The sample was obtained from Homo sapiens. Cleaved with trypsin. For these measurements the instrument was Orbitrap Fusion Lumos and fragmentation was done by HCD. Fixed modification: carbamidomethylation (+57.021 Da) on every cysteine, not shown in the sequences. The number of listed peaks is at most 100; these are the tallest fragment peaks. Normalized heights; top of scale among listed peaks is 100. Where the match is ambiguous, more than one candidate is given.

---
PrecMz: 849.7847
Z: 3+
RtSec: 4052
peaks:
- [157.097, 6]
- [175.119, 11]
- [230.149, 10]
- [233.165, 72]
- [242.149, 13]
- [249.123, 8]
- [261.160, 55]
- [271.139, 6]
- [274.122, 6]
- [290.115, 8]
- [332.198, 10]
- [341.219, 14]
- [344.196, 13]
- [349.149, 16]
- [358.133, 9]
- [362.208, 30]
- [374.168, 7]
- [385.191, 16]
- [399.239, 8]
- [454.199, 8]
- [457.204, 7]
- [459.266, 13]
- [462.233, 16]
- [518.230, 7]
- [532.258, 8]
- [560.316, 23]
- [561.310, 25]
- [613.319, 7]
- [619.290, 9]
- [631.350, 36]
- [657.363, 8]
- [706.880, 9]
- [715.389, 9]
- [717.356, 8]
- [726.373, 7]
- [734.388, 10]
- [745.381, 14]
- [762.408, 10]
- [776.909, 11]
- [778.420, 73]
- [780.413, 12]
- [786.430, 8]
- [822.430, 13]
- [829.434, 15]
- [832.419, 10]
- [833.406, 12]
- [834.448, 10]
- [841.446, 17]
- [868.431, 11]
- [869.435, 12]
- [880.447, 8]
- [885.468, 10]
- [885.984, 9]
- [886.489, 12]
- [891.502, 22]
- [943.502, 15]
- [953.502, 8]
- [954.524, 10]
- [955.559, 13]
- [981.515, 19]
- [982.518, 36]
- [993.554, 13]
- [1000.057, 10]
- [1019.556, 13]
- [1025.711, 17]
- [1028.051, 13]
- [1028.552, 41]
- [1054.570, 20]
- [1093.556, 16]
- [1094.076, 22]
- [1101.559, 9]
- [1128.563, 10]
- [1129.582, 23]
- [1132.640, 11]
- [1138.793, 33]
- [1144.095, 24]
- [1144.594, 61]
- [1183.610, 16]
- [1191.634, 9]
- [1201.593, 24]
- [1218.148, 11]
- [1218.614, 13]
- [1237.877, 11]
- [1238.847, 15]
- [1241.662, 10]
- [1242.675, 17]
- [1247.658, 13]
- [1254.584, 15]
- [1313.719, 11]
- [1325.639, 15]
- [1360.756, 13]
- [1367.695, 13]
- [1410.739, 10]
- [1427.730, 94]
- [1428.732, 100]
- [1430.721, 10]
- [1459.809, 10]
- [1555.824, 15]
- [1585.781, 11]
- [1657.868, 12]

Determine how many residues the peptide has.
Number of residues: 22.

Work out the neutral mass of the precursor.
Mass (neutral) 2546.332 Da, computed as (m/z − 1.00728) × 3.

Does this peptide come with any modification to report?
No, nothing to report.

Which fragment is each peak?
y(1) +R at 175.119; y(4) +GNL at 459.266; y(5) +T at 560.316; y(6) +A at 631.350; y(7) +F at 778.420; y(8) +L at 891.502; y(9) +Y at 1054.570; y(10) +E at 1183.610; y(12) +PF at 1427.730; y(13) +K at 1555.824; y(18)^2 at 1028.051; y(20)^2 +TM at 1144.095; b(2) +IF at 261.160; b(3) +T at 362.208; b(15)^2 at 885.468; b(3)-18 at 344.196; b(5)-18 at 532.258; a(2) at 233.165; internal TMG at 290.115; internal LFA at 332.198; internal PFE at 374.168; y(20)^2+i at 1144.594; y(12)+i at 1428.732

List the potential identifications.
IFTMGIDLTKPFEYLFATGNLR [secure]

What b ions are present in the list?
b2, b3 and b15.

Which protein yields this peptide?
DNA-directed RNA polymerase I subunit RPA2 (POLR1B, Q9H9Y6), residues 419 to 440.